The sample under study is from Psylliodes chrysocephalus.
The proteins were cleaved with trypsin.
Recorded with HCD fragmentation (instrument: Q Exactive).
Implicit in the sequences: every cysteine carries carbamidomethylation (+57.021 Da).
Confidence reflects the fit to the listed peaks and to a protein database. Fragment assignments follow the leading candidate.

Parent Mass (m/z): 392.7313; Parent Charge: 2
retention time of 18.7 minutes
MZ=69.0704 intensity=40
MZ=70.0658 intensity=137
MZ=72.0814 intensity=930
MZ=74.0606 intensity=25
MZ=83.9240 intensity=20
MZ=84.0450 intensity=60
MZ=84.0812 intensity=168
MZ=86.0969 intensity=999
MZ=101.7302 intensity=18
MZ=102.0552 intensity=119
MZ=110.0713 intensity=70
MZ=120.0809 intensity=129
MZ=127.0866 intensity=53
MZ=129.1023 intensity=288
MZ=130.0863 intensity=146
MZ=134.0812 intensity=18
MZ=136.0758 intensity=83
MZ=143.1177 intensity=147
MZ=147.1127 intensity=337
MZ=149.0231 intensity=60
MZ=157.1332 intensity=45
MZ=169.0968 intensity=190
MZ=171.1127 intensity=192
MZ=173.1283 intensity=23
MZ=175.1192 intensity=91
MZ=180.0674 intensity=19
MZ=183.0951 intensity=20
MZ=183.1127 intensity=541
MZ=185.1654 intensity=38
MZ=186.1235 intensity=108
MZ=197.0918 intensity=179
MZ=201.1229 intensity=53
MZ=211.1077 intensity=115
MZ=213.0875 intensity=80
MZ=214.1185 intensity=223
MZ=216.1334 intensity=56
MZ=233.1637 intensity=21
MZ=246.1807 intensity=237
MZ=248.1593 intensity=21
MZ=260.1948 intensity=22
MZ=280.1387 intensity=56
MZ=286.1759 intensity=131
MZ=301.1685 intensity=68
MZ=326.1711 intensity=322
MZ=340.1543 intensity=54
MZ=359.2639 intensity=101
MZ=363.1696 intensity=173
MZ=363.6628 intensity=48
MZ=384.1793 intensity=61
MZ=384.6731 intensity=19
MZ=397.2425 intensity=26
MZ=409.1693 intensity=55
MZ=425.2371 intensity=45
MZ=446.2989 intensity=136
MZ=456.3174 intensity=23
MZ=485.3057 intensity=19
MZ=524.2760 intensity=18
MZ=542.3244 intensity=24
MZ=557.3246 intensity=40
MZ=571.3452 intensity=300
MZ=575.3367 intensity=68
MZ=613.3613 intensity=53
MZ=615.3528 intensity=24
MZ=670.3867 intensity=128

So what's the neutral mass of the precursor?
First m/z − 1.00728, then × 2: 783.448 Da.

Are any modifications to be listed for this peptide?
No reportable modification.

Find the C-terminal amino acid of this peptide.
That is lysine (K).

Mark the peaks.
{"P immonium": 70.0658, "V immonium": 72.0814, "K-NH3 immonium": 84.0812, "L/I immonium": 86.0969, "y1-H2O": 129.1023, "y1-NH3": 130.0863, "y1": 147.1127, "a2": 186.1235, "b2-NH3": 197.0918, "int PD": 213.0875, "b2": 214.1185, "y2": 246.1807, "y5++": 286.1759, "int PDL": 326.1711, "y3": 359.2639, "b4-NH3": 409.1693, "int PDLV": 425.2371, "y5": 571.3452}

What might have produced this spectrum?
VNPDLVK
Confidence in the match: 95%

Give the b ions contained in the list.
b2.

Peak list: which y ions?
y1, y2, y3 and y5.